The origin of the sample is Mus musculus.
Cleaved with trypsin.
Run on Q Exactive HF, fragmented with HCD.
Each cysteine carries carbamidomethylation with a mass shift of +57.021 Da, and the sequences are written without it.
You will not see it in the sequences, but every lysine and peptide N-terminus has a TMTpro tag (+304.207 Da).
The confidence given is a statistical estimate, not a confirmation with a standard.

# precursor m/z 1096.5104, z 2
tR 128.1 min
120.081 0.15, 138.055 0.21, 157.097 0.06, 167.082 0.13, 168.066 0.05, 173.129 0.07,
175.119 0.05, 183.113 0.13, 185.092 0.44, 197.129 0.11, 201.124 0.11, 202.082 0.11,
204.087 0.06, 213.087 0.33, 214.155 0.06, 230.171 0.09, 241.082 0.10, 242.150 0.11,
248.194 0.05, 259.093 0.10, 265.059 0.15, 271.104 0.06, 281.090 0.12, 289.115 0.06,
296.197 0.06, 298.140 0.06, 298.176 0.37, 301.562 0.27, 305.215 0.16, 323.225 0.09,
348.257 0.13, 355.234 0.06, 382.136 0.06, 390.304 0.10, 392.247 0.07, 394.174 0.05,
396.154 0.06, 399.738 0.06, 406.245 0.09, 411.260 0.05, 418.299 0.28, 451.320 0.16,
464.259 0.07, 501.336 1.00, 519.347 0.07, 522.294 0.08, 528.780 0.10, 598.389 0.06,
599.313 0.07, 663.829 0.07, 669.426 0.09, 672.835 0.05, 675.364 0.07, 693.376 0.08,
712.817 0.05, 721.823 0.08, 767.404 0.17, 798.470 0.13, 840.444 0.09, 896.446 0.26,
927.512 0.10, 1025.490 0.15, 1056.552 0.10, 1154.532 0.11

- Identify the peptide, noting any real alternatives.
  LT[Phospho]PAEEESNSLQLLS[Phospho]P 99%

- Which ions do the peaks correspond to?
  173.13: int. SL-CO
183.11: int. SL-H2O
185.09: y2-H3PO4+
201.12: int. SL
202.08: int. SN
214.16: int. LQ-CO
241.08: int. EE-H2O
242.15: int. LQ
259.09: int. EE
265.06: y2-H2O+
271.10: int. SNS-H2O
281.09: int. LS[Phospho]
289.12: int. SNS
298.14: int. PAE
298.18: y3-H3PO4+
305.22: tag ion
355.23: int. LQL
390.30: a1+
394.17: int. LLS[Phospho]
396.15: y3+
411.26: y4-H3PO4+
418.30: b1+
501.34: b2-H3PO4+
598.39: b3-H3PO4+
599.31: b2+
669.43: b4-H3PO4+
767.40: b4+
798.47: b5-H3PO4+
896.45: b5+
927.51: b6-H3PO4+
1025.49: b6+
1056.55: b7-H3PO4+
1154.53: b7+

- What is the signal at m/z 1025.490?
  The ion at m/z 1025.490 is b6+, corresponding to the first 6 residues (LTPAEE), charge 1+.

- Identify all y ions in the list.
  y3.